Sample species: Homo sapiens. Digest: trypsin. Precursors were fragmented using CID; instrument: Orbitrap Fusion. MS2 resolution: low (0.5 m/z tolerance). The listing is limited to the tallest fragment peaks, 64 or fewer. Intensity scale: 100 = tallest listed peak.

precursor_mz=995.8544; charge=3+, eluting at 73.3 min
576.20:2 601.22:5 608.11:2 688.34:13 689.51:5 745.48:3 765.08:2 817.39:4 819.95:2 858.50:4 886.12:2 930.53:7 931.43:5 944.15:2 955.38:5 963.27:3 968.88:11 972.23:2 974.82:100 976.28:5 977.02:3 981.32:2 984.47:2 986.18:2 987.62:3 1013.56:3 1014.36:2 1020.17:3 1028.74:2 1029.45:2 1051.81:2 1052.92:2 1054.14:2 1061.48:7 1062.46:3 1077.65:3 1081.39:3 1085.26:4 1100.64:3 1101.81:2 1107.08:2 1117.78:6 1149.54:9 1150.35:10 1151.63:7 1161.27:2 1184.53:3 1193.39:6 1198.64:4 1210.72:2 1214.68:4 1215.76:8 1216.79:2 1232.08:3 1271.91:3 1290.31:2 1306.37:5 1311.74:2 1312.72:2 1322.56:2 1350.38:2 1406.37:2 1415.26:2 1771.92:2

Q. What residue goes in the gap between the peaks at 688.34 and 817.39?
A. The interval measures 129.05 and matches glutamate (E), residue mass 129.04.

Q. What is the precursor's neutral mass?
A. 2984.541 Da, obtained as 3 × (m/z − 1.00728).

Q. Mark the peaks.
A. 601.22: y5 | 688.34: y6 | 817.39: y7 | 930.53: y8 | 1077.65: y9 | 1214.68: y10 | 886.12: y15++ | 1271.91: y22++ | 745.48: b5 | 858.50: b6 | 987.62: b7 | 1100.64: b8 | 1215.76: b9 | 1771.92: b14 | 1028.74: b16++ | 1085.26: b17++ | 1149.54: b18++ | 1193.39: b19++ | 1306.37: b21++ | 1311.74: b10-H2O | 689.51: y6 iso1 | 931.43: y8 iso1 | 1101.81: b8 iso1 | 1216.79: b9 iso1 | 1312.72: b10-H2O iso1

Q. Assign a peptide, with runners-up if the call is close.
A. [TMT6plex]-ITGMLLEIDNSELLHM[Oxidation]LESPESLR
Match confidence: confident

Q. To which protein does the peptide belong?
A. Polyadenylate-binding protein 1 (PABPC1, P11940), residues 581 to 604 (not unique: other genes encoding it, 1).

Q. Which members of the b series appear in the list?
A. b5, b6, b7, b8, b9, b14, b16, b17, b18, b19 and b21.

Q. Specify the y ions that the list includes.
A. y5, y6, y7, y8, y9, y10, y15 and y22.

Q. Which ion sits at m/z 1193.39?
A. The ion b19++ gives the peak at m/z 1193.39; it corresponds to the first 19 residues (ITGMLLEIDNSELLHMLES), charge 2+.